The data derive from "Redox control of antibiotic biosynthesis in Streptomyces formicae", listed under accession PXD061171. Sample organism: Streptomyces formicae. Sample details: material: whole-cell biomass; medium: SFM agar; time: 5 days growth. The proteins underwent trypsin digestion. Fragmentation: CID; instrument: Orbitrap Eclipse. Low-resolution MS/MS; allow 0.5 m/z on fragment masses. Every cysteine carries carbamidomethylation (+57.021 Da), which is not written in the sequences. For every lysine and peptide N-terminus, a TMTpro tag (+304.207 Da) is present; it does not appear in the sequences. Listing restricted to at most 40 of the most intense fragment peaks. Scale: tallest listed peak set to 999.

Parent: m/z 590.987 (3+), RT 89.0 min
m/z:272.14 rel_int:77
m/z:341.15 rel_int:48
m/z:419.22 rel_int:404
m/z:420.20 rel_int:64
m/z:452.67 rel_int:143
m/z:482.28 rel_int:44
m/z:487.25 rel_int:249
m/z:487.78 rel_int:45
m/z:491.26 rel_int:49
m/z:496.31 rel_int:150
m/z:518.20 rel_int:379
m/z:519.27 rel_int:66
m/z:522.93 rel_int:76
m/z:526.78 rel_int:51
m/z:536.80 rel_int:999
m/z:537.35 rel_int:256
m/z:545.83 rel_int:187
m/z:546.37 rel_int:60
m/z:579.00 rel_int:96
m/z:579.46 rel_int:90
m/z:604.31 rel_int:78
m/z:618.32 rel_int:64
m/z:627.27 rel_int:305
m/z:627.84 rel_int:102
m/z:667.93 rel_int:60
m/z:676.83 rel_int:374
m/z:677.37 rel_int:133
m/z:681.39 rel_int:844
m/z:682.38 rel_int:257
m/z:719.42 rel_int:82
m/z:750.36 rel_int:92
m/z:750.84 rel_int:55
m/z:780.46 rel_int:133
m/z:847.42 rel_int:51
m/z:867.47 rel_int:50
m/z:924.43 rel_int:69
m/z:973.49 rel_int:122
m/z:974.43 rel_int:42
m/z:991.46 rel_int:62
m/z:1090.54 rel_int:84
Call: WLDQGSVYVFPR
Confidence in the match: high, 99%
Alternatives: nothing close
Monoisotopic mass: 1769.9425 Da | Intensity explained: 85% | Organism: Streptomyces formicae
Annotated peaks:
272.14,y2
341.15,y5²⁺
419.22,y3
420.20,y3 13C
452.67,b5²⁺
487.25,b6-H2O²⁺
491.26,b1
496.31,b6²⁺
518.20,y4
519.27,y4 13C
526.78,y9²⁺
536.80,b7-H2O²⁺
545.83,b7²⁺
604.31,b2
618.32,b8-H2O²⁺
627.27,b8²⁺
667.93,b9-H2O²⁺
676.83,b9²⁺
681.39,y5
682.38,y5 13C
719.42,b3
750.36,b10²⁺
780.46,y6
847.42,b4
867.47,y7
924.43,y8
973.49,b6-H2O
991.46,b6
1090.54,b7